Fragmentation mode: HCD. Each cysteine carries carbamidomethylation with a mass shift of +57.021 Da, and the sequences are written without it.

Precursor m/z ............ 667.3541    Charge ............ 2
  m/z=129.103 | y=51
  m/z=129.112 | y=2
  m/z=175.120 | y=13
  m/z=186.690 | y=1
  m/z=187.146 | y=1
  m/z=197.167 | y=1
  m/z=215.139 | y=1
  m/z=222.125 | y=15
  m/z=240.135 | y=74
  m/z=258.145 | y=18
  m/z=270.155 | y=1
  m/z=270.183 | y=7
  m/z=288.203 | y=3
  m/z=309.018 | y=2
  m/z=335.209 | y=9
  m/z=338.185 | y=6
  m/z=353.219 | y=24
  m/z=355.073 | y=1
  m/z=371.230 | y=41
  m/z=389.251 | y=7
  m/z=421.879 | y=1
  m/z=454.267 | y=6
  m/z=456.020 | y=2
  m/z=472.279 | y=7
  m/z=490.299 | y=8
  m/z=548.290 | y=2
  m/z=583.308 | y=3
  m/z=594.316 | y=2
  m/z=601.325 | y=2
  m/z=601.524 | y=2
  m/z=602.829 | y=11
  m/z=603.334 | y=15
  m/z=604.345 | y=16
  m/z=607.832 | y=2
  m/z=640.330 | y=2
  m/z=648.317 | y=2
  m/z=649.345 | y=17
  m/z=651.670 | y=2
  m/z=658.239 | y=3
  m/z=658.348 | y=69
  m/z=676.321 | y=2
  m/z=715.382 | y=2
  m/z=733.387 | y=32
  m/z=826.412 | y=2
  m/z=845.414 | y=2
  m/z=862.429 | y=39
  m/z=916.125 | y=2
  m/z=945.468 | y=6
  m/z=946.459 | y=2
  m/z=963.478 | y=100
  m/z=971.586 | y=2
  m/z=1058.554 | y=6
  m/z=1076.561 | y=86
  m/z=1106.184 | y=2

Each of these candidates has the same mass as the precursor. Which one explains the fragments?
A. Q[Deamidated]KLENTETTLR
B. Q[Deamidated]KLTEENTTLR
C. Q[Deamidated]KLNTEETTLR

The answer is B.

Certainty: 99%
Explained peaks:
ion	m/z
y1 +R	175.120
y2 +L	288.203
y3 +T	389.251
y4 +T	490.299
y5 +N	604.345
y6 +E	733.387
y7 +E	862.429
y8 +T	963.478
y9 +L	1076.561
y10++ +K	602.829
b2 +Q[Deamidated]K	258.145
b3 +L	371.230
b4 +T	472.279
b5 +E	601.325
y6-H2O	715.382
y8-NH3	946.459
y9-H2O	1058.554
y10-NH3++	594.316
b2-H2O	240.135
b3-H2O	353.219
b4-H2O	454.267
b5-H2O	583.308
precursor-H2O++	658.348
internal-LT-CO	187.146
internal-LT	215.139
imm(R)	129.112
y10++ M+1	603.334